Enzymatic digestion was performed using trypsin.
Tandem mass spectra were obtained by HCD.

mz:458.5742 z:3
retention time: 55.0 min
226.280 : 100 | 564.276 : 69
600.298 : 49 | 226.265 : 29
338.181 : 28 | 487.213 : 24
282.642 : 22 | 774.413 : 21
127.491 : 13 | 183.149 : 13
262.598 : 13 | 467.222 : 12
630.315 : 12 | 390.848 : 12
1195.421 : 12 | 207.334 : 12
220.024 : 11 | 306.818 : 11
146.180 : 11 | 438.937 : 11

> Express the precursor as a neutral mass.
The expression (m/z − 1.00728) × 3 evaluates to 1372.701 Da.

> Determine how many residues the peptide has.
11 residues.

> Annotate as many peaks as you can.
{"338.181": "y2", "467.222": "y3", "564.276": "y4", "282.642": "y4 2+", "774.413": "y6", "487.213": "b4", "600.298": "b5"}

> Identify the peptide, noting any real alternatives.
1. KDENIPLPEYR, very strong